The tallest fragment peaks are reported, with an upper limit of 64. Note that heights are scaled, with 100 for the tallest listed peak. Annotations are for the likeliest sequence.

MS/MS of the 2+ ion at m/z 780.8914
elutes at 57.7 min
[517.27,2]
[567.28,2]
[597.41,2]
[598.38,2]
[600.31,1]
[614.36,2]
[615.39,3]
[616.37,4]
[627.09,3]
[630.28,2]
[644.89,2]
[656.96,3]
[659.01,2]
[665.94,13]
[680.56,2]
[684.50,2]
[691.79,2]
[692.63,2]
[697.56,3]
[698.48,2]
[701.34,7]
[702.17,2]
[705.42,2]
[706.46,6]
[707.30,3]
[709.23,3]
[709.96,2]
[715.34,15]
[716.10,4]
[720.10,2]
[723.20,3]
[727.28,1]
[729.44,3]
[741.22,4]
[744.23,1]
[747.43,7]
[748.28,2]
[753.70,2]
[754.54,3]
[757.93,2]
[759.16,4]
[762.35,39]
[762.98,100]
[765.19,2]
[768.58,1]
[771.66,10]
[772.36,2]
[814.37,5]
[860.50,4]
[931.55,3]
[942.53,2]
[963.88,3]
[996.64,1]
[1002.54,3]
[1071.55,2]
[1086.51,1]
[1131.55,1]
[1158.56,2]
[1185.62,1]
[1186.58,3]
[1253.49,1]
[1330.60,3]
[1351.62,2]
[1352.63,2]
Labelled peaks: 747.43 y7, 860.50 y8 +L, 931.55 y9 +A, 1002.54 y10 +A, 630.28 b6, 701.34 b7 +A, 814.37 b8 +L, 942.53 b9 +K, 1071.55 b10 +E, 1158.56 b11 +S, 1330.60 b13 +GD, 665.94 b13²⁺, 715.34 b14²⁺ +V, 729.44 y7-H2O, 771.66 prec-H2O²⁺, 702.17 b7 iso1, 748.28 y7 iso1
Leading candidate: VDSQEAALKESGDVL
Certainty: secure
Formula: C65H109N17O27 | Calculated mass: 1559.7679 Da | Intensity explained: 27% | Bond coverage: 9 of 14 | From protein: Ketimine reductase mu-crystallin (CRYM, Q14894) | Location: 248-262 | Organism: Homo sapiens | Order taken from the database: V1-E5, G12-D13

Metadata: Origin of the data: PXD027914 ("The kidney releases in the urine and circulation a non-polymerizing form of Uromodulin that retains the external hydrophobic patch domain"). Sample: Homo sapiens. Conditions of this sample: method: Orbitrap Fusion Lumos, chymotrypsin digest, CID. The protein sample was treated with chymotrypsin for digestion. How were the ions fragmented? By CID. MS2 resolution: low (0.5 m/z tolerance).